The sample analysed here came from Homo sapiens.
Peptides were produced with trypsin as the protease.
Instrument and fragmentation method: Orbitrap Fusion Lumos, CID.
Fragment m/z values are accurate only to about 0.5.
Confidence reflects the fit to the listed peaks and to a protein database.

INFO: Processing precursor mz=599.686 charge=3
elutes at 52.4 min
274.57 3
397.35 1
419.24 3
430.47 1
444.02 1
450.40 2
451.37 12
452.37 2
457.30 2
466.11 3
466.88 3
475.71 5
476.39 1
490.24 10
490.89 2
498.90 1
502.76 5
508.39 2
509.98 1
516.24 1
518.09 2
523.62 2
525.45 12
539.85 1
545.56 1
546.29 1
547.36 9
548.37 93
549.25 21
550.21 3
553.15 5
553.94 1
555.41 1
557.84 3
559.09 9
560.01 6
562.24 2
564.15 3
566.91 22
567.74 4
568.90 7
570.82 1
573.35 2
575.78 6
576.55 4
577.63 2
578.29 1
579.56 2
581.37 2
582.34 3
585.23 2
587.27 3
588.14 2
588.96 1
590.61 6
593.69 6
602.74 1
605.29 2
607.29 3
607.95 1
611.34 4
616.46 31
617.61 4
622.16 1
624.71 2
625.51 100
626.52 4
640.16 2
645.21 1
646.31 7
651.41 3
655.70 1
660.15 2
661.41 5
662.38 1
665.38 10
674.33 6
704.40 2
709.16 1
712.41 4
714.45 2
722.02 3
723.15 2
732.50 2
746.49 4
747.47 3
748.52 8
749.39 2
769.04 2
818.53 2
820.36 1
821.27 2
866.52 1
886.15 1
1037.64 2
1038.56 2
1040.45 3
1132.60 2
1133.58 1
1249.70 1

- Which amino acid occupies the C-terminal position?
  That is lysine (K).

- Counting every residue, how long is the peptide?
  11 residues in total.

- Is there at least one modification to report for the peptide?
  Reportable modification: yes; a TMTpro tag on K2 and a TMTpro tag on K11.

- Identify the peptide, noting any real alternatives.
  {"VK(+304.21)GDMDVSLPK(+304.21)": "98%"}

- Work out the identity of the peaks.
  y1 = 451.37 | y1 13C = 452.37 | b6^2 = 475.71 | b7^2 = 525.45 | y7^2 = 547.36 | y2 = 548.37 | y2 13C = 549.25 | y10^3 = 566.91 | b8^2 = 568.90 | b9-H2O^2 = 616.46 | b9^2 = 625.51 | y3 = 661.41 | y3 13C = 662.38 | y4 = 748.52 | y4 13C = 749.39

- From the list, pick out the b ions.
  b6, b7, b8 and b9.